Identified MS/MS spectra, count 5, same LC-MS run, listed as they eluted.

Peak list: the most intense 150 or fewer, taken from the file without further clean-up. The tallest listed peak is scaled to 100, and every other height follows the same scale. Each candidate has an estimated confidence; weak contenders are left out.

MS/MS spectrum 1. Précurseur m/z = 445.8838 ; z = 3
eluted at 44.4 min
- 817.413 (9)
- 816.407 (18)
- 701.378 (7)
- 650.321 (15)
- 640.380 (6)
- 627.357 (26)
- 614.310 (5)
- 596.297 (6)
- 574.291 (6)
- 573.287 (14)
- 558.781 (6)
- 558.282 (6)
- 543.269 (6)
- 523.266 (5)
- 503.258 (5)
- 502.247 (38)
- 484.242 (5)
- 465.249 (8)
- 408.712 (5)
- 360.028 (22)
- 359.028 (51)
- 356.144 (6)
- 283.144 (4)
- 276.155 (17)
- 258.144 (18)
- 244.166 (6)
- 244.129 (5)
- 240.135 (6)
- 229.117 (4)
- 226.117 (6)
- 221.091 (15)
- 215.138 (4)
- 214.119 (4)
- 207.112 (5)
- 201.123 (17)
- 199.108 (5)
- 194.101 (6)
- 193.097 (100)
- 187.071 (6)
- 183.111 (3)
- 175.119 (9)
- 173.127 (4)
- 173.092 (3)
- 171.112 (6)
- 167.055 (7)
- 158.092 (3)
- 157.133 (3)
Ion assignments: int AD (187.07), a2 (193.10), a2 isotope (194.10), int DI-CO (201.12), b2 (221.09), int DI (229.12), int DK (244.13), y2-H2O (258.14), y2 (276.16), int PEE (356.14), y7++ (408.71), y8++ (465.25), y4-H2O (484.24), y4 (502.25), y10++ (558.28), y10++ isotope (558.78), y5 (573.29), y5 isotope (574.29), y6 (701.38), y7 (816.41), y7 isotope (817.41)
Proposed peptide: GYADIDKAPEEK
Posterior probability: 90%
Mass error: -4.4 ppm

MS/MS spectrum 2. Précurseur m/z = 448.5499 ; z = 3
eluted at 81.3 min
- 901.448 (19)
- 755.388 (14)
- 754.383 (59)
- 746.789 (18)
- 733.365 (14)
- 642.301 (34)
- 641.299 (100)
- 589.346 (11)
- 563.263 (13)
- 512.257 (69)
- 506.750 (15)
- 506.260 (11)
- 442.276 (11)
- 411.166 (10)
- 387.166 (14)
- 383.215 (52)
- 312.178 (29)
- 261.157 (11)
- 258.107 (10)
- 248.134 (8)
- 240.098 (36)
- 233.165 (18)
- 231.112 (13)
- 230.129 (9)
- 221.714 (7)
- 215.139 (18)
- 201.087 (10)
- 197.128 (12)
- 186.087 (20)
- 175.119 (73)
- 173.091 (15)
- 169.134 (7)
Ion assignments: int AE-CO (173.09), y1 (175.12), b3 (186.09), int AE (201.09), int FL-CO (233.17), int EQ-H2O (240.10), int EQ (258.11), int FL (261.16), y2 (312.18), y3 (383.22), y8-NH3++ (506.75), y4 (512.26), y5 (641.30), y5 isotope (642.30), y6 (754.38), y6 isotope (755.39), y7 (901.45)
Proposed peptide: GGAEQFLEEAHR
Posterior probability: 99%
Mass error: +1.0 ppm

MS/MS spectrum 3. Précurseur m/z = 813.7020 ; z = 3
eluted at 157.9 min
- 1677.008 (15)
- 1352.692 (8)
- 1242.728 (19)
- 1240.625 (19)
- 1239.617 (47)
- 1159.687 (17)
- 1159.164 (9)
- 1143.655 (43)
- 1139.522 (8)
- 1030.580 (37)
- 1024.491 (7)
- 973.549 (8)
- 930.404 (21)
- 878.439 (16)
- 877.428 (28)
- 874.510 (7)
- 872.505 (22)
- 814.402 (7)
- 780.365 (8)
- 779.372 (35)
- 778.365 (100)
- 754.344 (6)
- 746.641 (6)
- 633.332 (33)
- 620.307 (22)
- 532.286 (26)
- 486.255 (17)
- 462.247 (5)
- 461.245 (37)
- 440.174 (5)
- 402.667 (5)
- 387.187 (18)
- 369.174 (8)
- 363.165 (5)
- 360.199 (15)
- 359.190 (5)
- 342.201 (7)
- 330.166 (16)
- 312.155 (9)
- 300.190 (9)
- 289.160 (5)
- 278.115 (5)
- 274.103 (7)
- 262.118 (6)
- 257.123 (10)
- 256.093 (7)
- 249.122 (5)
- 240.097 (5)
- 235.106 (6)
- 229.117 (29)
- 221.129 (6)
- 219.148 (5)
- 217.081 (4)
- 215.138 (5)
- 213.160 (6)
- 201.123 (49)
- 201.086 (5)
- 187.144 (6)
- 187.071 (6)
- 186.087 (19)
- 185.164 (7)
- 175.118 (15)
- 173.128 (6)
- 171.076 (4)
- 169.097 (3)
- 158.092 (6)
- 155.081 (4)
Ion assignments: y1-NH3 (158.09), y1 (175.12), a2 (201.12), b2 (229.12), y2 (289.16), b3-H2O (312.16), b3 (330.17), int TFN (363.17), b6 (754.34), y7 (778.37), y7 isotope (779.37), y8 (877.43), y8 isotope (878.44), y9 (1024.49), y10 (1139.52)
Proposed peptide: DITFNYASTDTADFVETATSNR
Posterior probability: 90%
Mass error: -1.3 ppm

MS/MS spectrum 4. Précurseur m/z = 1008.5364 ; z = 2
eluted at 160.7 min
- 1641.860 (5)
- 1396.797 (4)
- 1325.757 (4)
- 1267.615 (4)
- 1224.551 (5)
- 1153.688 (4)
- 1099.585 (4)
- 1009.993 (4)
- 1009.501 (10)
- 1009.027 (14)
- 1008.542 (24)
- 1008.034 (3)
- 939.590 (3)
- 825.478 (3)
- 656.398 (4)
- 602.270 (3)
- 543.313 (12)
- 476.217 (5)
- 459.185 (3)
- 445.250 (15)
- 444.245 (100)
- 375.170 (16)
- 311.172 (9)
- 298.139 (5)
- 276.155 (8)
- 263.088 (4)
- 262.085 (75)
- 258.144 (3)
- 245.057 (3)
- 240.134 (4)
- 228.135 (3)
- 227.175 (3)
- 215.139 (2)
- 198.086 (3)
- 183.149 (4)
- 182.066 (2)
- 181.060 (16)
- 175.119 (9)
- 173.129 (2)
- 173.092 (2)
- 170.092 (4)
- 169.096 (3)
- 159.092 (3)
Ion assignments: int PA (169.10), int AT (173.09), b2-CH4SO (198.09), int IT (215.14), int LL (227.18), b2-NH3 (245.06), y2-H2O (258.14), b2 (262.09), b2 isotope (263.09), y2 (276.16), int PAE (298.14), b3-CH4SO (311.17), b3 (375.17), y4 (444.25), y4 isotope (445.25), b4 (476.22), y5 (543.31), y6 (656.40), y9 (939.59), parent++ (1008.54), y11 (1153.69), y13 (1325.76), y14 (1396.80)
Proposed peptide: NM[Oxidation]ITGSATADVGLLLVPAEK
Posterior probability: 99%
Mass error: -1.3 ppm

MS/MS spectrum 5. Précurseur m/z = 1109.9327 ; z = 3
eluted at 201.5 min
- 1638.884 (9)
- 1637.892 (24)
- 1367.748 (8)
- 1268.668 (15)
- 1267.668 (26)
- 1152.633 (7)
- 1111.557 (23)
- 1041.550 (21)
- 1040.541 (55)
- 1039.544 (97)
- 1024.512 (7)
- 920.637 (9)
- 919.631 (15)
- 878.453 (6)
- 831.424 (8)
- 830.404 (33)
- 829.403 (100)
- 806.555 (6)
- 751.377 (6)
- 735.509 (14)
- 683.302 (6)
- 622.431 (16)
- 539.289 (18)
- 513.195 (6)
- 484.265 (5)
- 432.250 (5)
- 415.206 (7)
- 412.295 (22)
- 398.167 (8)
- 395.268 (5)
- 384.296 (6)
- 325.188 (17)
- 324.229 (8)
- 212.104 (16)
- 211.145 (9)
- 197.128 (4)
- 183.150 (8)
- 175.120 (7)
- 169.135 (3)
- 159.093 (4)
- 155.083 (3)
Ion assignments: int IP-CO (183.15), int IP (211.15), int PN (212.10), int IPI (324.23), int PNL (325.19), a4 (384.30), b4-NH3 (395.27), int PAND (398.17), b4 (412.30), y8++ (415.21), y4 (432.25), int PANDD (513.20), b6 (622.43), b7 (735.51), b8 (806.56), y8 (829.40), y8 isotope (830.40), b9 (919.63), b9 isotope (920.64), y10 (1039.54), y10 isotope (1040.54), y10 2nd isotope (1041.55), y11 (1152.63), y12 (1267.67), y12 isotope (1268.67), b15 (1637.89), b15 isotope (1638.88)
Proposed peptide: KLGIPIIAILDTNC[Carbamidomethyl]DPNLVDIPIPANDDAVK
Posterior probability: 90%
Mass error: -1.0 ppm

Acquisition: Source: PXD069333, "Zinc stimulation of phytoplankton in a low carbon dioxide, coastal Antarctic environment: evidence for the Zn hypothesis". Shipboard incubation experiments with natural coastal Antarctic phytoplankton communities tested whether zinc, iron and vitamin B12 limit growth. Seawater was amended with iron, zinc, B12, combinations, or the iron chelator desferrioxamine B, and the biomass was analysed by metaproteomics to detect zinc and iron stress proteins. Digestion enzyme: trypsin. Data were collected on Orbitrap Fusion.